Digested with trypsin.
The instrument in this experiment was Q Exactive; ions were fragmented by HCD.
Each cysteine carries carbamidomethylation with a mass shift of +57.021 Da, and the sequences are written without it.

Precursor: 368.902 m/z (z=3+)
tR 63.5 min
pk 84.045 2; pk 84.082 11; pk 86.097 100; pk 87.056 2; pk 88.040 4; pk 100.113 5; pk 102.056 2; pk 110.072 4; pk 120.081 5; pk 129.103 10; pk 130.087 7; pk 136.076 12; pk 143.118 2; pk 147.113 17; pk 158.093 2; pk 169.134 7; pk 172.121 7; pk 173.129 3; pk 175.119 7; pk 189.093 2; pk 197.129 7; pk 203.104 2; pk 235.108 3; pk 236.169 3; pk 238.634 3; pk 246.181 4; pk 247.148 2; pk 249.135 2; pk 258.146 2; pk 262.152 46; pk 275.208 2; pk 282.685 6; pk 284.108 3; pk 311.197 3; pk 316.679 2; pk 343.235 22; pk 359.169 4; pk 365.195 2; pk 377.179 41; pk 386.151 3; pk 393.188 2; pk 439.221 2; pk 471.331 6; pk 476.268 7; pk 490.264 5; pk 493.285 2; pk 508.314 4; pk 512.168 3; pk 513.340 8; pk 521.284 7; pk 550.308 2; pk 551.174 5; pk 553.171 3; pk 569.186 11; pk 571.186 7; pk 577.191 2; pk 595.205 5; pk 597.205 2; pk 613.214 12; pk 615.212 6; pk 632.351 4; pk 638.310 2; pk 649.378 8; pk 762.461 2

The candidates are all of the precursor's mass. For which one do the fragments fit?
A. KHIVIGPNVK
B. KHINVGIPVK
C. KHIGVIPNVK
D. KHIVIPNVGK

Answer B: KHINVGIPVK. The counts of b and y ions that match are 2 for A, 9 for B, 2 for C and 1 for D.

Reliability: near certain
Peak annotations:
| m/z | ion |
|---|---|
| 84.08 | imm(K-NH3) |
| 86.10 | imm(L/I) |
| 87.06 | imm(N) |
| 110.07 | imm(H) |
| 129.10 | y1-H2O+ |
| 130.09 | y1-NH3+ |
| 147.11 | y1+ |
| 169.13 | int(PV-CO) |
| 172.12 | y3++ |
| 197.13 | int(PV) |
| 238.63 | b4-NH3++ |
| 246.18 | y2+ |
| 247.15 | b4++ |
| 249.14 | b2-NH3+ |
| 316.68 | b6-NH3++ |
| 343.24 | y3+ |
| 365.20 | int(HIN) |
| 476.27 | b4-NH3+ |
| 493.29 | b4+ |
| 513.34 | y5+ |
| 632.35 | b6-NH3+ |
| 649.38 | b6+ |
| 762.46 | b7+ |